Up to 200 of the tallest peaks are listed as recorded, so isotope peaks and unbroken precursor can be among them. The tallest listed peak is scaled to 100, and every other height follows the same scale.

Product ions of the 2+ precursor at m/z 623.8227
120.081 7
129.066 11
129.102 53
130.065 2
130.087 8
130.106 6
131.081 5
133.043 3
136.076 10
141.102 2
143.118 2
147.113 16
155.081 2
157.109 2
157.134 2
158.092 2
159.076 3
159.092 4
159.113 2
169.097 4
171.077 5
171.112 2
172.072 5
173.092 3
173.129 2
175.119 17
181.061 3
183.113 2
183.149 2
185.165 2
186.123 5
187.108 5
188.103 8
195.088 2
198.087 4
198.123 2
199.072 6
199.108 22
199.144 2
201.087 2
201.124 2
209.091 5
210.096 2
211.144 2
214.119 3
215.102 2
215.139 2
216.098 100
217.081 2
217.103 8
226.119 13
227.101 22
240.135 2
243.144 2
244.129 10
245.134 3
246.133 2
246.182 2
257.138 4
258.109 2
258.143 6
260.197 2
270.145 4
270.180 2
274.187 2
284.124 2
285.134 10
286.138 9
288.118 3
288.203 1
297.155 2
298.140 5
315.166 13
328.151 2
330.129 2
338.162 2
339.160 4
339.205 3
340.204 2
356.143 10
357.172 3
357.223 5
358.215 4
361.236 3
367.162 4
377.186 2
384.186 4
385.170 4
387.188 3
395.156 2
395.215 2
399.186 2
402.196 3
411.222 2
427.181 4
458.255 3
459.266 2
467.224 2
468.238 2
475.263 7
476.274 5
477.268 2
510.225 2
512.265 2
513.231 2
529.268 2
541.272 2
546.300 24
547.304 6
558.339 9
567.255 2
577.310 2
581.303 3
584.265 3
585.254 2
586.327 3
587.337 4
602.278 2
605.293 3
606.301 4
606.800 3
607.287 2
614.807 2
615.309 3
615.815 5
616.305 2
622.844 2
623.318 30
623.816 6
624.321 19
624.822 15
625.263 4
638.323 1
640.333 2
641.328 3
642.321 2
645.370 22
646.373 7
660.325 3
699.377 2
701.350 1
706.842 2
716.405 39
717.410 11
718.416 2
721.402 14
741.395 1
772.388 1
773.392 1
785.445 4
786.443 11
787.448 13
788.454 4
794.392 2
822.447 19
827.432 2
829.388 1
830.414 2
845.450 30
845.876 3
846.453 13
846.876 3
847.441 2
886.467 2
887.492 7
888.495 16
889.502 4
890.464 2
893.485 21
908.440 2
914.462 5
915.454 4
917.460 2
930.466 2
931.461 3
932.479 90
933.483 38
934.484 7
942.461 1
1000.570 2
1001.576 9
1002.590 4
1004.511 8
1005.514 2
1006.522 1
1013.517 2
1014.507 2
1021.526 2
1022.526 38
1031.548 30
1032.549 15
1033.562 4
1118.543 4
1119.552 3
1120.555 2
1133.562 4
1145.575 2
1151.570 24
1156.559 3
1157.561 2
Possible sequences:
* TNVSEAVANSVR (confidence 99%)
Elemental formula: C50H87N17O20
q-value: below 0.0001
Protein match: Triosephosphate isomerase (tpi1b, A0A8C4EEL3)
Protein's organism: Dicentrarchus labrax
Residues the ladder does not order: T1-N2, N9-S10
Fragment annotation:
- 143.118: int(AV-CO)
- 157.109: y1-H2O
- 158.092: y1-NH3
- 159.113: int(VS-CO)
- 169.097: int(VS-H2O)
- 171.112: int(AV)
- 173.092: int(EA-CO)
- 175.119: y1
- 186.123: int(NV-CO)
- 187.108: int(VS)
- 188.103: a2
- 198.087: b2-H2O
- 199.072: b2-NH3
- 201.087: int(EA)
- 214.119: int(NV)
- 216.098: b2
- 217.081: int(SE)
- 217.103: b2+i
- 274.187: y2
- 288.118: int(SEA)
- 297.155: b3-H2O
- 298.140: b3-NH3
- 315.166: b3
- 384.186: b4-H2O
- 385.170: b4-NH3
- 387.188: int(VSEA)
- 402.196: b4
- 475.263: y4
- 513.231: b5-H2O
- 529.268: y5-NH3
- 546.300: y5
- 547.304: y5+i
- 584.265: b6-H2O
- 585.254: b6-NH3
- 602.278: b6
- 615.309: prec-NH3^2
- 645.370: y6
- 646.373: y6+i
- 699.377: y7-NH3
- 701.350: b7
- 716.405: y7
- 717.410: y7+i
- 718.416: y7+2i
- 772.388: b8
- 827.432: y8-H2O
- 845.450: y8
- 846.453: y8+i
- 914.462: y9-H2O
- 915.454: y9-NH3
- 932.479: y9
- 933.483: y9+i
- 934.484: y9+2i
- 1031.548: y10
- 1032.549: y10+i
- 1033.562: y10+2i

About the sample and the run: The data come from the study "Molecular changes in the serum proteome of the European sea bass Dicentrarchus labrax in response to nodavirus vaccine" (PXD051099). The sample was obtained from Dicentrarchus labrax. Protease for the digest: trypsin. The instrument in this experiment was Orbitrap Exploris 480.